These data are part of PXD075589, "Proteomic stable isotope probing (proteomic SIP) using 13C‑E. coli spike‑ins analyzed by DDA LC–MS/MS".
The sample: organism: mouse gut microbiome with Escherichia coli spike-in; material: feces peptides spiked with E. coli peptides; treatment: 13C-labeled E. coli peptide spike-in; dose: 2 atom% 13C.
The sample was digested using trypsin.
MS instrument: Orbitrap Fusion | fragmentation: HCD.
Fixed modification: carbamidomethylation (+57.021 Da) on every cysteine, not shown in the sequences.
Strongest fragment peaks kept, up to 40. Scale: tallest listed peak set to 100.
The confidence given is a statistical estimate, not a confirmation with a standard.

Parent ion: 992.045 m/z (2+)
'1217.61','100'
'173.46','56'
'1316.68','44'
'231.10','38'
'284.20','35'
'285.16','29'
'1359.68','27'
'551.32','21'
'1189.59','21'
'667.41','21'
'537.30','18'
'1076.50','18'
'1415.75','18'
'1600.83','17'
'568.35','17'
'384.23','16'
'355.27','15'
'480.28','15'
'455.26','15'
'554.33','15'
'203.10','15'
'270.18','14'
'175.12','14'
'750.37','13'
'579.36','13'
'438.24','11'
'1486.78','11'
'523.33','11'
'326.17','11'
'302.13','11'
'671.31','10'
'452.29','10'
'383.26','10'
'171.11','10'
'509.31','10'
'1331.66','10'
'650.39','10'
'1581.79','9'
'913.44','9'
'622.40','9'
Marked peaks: 1217.61 = y11, 1316.68 = y12, 1415.75 = y13, 1486.78 = y14, 1600.83 = y15, 171.11 = b2, 284.20 = b3, 383.26 = b4, 568.35 = b6, 667.41 = b7, 480.28 = b5-NH3, 551.32 = b6-NH3, 650.39 = b7-NH3, 355.27 = a4, 270.18 = GLV internal, 285.16 = VNA internal, 384.23 = GLVN internal, 671.31 = PAEELM internal
Interpretation: IGLVNAVVPAEELMATVEK
Est. probability: 90%
Modified residues: none
Formula: C88H151N21O28S
Backbone bonds with an ion: 7 of 18
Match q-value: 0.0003
Observed mass: 1982.075 Da